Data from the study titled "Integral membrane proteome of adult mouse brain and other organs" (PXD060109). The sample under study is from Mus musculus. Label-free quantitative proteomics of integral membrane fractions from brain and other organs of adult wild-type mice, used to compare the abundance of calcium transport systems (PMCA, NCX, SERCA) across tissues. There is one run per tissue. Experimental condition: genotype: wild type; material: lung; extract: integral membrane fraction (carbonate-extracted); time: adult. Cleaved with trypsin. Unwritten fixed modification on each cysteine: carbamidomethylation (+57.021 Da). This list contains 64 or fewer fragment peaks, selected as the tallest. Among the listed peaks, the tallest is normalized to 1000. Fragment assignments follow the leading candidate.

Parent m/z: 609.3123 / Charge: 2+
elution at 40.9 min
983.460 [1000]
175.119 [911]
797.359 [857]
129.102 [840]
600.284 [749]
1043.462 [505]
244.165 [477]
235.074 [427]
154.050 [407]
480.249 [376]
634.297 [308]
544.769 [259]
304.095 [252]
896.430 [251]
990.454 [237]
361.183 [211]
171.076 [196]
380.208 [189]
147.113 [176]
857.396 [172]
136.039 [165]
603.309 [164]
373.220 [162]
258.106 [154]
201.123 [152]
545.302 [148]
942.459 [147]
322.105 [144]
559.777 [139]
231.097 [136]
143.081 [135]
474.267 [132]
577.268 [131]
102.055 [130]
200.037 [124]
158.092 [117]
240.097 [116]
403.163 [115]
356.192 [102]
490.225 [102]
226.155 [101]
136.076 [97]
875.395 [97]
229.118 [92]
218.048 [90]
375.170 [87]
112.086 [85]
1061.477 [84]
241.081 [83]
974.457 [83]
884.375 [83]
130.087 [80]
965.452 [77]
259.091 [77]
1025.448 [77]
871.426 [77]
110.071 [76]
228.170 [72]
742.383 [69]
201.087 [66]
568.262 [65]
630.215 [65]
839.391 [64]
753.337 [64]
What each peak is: y1-H2O (129.102), y1-NH3 (130.087), y1 (147.113), y2-H2O (226.155), b2 (228.170), y2 (244.165), y10++ (559.777), b8 (875.395), b9 (974.457), y9 (990.454)
Proposed sequence: VKADCDVSVPK
Estimated confidence: fairly high
Modifications: only the fixed ones
Chemical formula: C51H88N14O18S
Precursor error: -1.7 ppm
Backbone bonds with an ion: 5 of 10
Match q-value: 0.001
Protein: AHNAK nucleoprotein (Ahnak, E9Q616)
Protein positions: 1586-1596
Residues whose order the peaks leave open: A3-S8
Probable co-eluting peptide: SM(ox)SVYCTPTR, charge 2, m/z 609.27; its peaks: y1 (175.119), b2 (235.074), b3 (322.105), y3 (373.220), y4 (474.267), y5 (634.297), y6 (797.359), y7 (896.430), y8 (983.460)